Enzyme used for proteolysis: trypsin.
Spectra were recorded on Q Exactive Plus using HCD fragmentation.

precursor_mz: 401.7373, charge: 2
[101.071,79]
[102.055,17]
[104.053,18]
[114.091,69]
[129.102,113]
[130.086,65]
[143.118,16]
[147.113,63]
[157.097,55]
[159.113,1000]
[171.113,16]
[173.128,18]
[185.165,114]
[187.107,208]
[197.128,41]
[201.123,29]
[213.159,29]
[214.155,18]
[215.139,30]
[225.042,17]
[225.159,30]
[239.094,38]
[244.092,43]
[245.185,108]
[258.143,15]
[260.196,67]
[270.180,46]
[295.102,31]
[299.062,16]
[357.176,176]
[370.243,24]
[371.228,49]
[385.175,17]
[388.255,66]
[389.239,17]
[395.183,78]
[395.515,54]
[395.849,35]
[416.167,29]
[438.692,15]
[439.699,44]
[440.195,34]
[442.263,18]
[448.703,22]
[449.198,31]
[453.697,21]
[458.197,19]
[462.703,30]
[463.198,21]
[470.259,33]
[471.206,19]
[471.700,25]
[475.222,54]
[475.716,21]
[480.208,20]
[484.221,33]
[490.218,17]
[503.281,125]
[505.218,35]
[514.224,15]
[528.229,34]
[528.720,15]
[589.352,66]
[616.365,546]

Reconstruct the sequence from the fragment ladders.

For the precursor at m/z 401.7373 in charge state 2+, the neutral mass is 801.460 Da.

From the C-terminus, the y series, with water plus one proton (19.018) as its origin:
y1 147.113: +128.095 = K
y2 260.196: +113.083 = L/I
y3 388.255: +128.059 = Q
y4 503.281: +115.026 = D
y5 616.365: +113.084 = L/I
What remains between the final y ion and the whole peptide (MH+)? 186.10 = maybe S + V; order not shown

Sequence with mass gaps: {186.10}LDQLK. L stands for leucine or isoleucine, which have the same mass.

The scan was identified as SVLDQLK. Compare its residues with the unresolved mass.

186.10 = SV (calculated 186.100)
The peptide's calculated mass is 801.460 Da.

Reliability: very likely
Fragment assignments:
ion	m/z
y1	147.11
y2	260.20
y3	388.26
y4	503.28
y5	616.37
b2	187.11
y1-H2O	129.10
y1-NH3	130.09
y3-H2O	370.24
y3-NH3	371.23
a2	159.11
internal-VL-CO	185.17
internal-VL	213.16
internal-DQ	244.09
internal-LDQ	357.18
internal-LDQL	470.26
Q immonium	101.07